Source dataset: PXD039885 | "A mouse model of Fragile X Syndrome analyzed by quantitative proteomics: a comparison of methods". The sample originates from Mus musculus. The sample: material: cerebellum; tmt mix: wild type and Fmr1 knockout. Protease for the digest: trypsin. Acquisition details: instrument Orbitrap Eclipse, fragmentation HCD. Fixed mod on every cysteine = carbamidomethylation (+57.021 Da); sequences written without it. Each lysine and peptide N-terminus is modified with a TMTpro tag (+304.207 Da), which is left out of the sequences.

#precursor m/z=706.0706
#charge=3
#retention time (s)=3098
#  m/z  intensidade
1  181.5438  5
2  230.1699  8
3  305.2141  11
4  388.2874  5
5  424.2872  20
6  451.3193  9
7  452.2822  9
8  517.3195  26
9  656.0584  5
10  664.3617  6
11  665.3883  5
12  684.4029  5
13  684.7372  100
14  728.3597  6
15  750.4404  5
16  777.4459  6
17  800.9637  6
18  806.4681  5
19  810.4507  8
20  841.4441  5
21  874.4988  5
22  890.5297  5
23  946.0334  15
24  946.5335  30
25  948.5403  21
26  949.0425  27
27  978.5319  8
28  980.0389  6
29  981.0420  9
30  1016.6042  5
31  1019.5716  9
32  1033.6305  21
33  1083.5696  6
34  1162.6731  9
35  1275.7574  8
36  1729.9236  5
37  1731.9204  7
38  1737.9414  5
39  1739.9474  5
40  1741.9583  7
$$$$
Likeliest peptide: FM(ox)ELLEPLSERK
Confidence: near certain, 99%
PTMs: oxidation on M2
Error: +0.2 ppm
Share of listed intensity explained: 58%
Bonds covered: 6 of 11
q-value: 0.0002
Protein match: Spectrin beta chain, non-erythrocytic 1 (Sptbn1, Q62261)
Precursor neutral mass: 2115.190 Da
Residues whose order the peaks leave open: M2-E3, P7-R11
Peak assignments: intact tag = 305.2141, a1 = 424.2872, y1 = 451.3193, b1 = 452.2822, y6++ = 517.3195, b3-CH4SO = 664.3617, precursor-CH4SO+++ = 684.7372, b3 = 728.3597, y10-H2O++ = 750.4404, b4-CH4SO = 777.4459, y4-NH3 = 806.4681, b4 = 841.4441, b5-CH4SO = 890.5297, y6-NH3 = 1016.6042, b6-CH4SO = 1019.5716, y6 = 1033.6305, b6 = 1083.5696, y7 = 1162.6731, y8 = 1275.7574